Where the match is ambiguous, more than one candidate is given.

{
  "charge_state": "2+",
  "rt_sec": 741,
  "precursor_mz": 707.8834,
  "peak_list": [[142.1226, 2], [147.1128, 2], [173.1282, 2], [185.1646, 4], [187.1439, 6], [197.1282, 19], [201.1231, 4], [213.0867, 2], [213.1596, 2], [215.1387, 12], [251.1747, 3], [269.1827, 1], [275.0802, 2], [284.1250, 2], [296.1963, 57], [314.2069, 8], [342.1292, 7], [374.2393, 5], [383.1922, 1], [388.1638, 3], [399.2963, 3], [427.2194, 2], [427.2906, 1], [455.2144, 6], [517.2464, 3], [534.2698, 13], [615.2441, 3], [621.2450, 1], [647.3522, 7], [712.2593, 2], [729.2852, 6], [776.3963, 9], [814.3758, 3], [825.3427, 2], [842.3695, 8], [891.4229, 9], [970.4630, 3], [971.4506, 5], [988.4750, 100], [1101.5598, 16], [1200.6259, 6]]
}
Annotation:
mz,ion
147.11,y1 +K
374.24,y3 +NL
534.27,y4 +C(+57.02)
647.35,y5 +I
776.40,y6 +E
891.42,y7 +D
988.48,y8 +P
1101.56,y9 +L
1200.63,y10 +V
215.14,b2 +LT
314.21,b3 +V
427.29,b4 +L
517.25,y4-17
970.46,y8-18
971.45,y8-17
197.13,b2-18
296.20,b3-18
187.14,a2
399.30,a4
173.13,internal TV-28
185.16,internal VL-28
201.12,internal TV
213.09,internal PD
213.16,internal VL
275.08,internal C(+57.02)N
342.13,internal PDE
388.16,internal IC(+57.02)N
455.21,internal LPDE
615.24,internal PDEIC(+57.02)
729.29,internal PDEIC(+57.02)N
Assignment: LTVLPDEIC(+57.02)NLK (almost certain)
Modifications: carbamidomethylation on C9
Chemical formula: C62H107N15O20S
Monoisotopic mass: 1413.7538 Da
Mass error: -1.1 ppm
Cleavages seen: 9 of 11
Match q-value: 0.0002

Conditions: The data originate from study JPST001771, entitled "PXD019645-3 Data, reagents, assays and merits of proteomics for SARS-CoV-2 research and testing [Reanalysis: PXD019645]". Sample details: material: cells. Proteins were subjected to digestion with trypsin. Source instrument: Orbitrap Fusion Lumos.